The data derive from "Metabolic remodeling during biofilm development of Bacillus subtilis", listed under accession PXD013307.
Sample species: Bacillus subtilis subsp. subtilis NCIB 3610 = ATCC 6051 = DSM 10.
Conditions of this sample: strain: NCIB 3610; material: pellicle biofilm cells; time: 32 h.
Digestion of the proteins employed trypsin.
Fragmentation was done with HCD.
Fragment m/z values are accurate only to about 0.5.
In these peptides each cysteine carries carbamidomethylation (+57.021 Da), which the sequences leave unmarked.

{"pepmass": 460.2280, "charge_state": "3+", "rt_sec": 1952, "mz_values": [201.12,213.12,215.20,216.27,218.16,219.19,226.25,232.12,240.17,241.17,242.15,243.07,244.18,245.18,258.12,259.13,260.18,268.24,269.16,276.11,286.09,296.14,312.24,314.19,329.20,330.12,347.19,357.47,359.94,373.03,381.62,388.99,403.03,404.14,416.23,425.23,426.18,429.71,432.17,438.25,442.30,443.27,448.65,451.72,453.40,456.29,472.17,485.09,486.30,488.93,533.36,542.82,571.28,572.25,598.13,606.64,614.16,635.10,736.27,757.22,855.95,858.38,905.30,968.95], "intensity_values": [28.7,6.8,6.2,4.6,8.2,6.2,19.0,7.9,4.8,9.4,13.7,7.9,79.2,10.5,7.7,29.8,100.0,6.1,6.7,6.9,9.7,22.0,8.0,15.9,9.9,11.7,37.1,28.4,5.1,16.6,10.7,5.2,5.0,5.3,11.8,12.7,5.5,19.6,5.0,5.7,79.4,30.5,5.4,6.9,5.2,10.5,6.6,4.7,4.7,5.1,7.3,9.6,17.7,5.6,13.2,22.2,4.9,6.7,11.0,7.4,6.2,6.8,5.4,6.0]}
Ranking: {"MQENGTFDVLPK": "99%"}
PTMs: none
Molecular formula: C60H95N15O20S
Precursor error: +1.7 ppm
Explained intensity: 35%
Cleavages seen: 6 of 11
Peaks accounted for: 226.25 [y2-H2O]; 232.12 [a2]; 242.15 [b2-H2O]; 244.18 [y2]; 260.18 [b2]; 286.09 [y5++]; 357.47 [y3]; 359.94 [y6++]; 429.71 [y8-H2O++]; 456.29 [y4]; 571.28 [y5]; 572.25 [y5 isotope]